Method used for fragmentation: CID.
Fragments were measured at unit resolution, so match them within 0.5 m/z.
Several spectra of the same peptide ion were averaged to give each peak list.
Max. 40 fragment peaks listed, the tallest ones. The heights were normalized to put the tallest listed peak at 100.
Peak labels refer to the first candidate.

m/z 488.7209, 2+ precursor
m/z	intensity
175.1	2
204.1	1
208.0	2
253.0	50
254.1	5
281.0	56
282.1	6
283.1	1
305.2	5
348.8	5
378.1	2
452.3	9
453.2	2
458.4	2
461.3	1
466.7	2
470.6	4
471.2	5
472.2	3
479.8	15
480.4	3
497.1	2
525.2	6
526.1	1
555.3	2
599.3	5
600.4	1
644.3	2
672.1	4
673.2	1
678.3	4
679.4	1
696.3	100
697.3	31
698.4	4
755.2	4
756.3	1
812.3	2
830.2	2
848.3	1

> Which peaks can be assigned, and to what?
[(204.1, "y2"), (305.2, "y3"), (452.3, "y4"), (599.3, "y5"), (696.3, "y6"), (348.8, "y6²⁺"), (281.0, "b2"), (525.2, "b4"), (672.1, "b5"), (678.3, "y6-H2O"), (755.2, "b6-H2O"), (253.0, "a2"), (479.8, "prec-H2O²⁺"), (453.2, "y4+i"), (526.1, "b4+i"), (600.4, "y5+i"), (673.2, "b5+i"), (697.3, "y6+i"), (756.3, "b6-H2O+i")]

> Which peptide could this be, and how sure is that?
C(+39.99)HPFFTGK
Estimated confidence: very high, 99%

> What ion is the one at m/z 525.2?
For m/z 525.2, the assignment is b4: the first 4 residues (CHPF), charge 1+.

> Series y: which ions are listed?
y2, y3, y4, y5 and y6.

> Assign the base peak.
m/z 696.3 represents y6, namely the last 6 residues (PFFTGK), charge 1+.

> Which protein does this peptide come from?
Large ribosomal subunit protein bL31 (rpmE, P0A7M9), residues 40 to 47.